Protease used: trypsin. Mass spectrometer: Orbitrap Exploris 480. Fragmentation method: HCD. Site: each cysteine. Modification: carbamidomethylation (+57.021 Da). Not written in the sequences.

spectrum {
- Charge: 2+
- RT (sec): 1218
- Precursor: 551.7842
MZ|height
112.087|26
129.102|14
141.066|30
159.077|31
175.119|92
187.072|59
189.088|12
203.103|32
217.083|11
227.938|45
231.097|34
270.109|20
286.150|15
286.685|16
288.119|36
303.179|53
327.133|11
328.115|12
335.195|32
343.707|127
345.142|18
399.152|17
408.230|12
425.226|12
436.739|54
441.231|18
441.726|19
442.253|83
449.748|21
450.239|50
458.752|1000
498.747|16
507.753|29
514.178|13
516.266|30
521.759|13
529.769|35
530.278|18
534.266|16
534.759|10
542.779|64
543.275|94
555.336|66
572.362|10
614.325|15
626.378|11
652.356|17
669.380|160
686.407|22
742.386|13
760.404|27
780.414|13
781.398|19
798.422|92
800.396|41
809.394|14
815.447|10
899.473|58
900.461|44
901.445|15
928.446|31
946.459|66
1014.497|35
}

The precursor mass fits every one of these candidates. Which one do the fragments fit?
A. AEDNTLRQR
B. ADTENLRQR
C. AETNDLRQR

B, ADTENLRQR. b and y ions that find a matching peak: 7 for A, 14 for B and 7 for C.

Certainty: 99%
Fragment assignments:
112.087,imm R-NH3
159.077,a2
175.119,y1
187.072,b2
189.088,internal DT-CO
203.103,internal TE-CO
217.083,internal DT
231.097,internal TE
270.109,b3-H2O
286.150,y2-NH3
286.685,y4²⁺
288.119,b3
303.179,y2
327.133,internal TEN-H2O
335.195,y5-NH3²⁺
343.707,y5²⁺
345.142,internal TEN
399.152,b4-H2O
408.230,y6²⁺
442.253,y3-NH3
449.748,y7-H2O²⁺
450.239,y7-NH3²⁺
458.752,y7²⁺
507.753,y8-NH3²⁺
514.178,b5-NH3
516.266,y8²⁺
542.779,parent-H2O²⁺
543.275,parent-NH3²⁺
555.336,y4-NH3
572.362,y4
669.380,y5-NH3
686.407,y5
798.422,y6-NH3
800.396,b7
815.447,y6
899.473,y7-NH3
900.461,a8
928.446,b8
1014.497,y8-NH3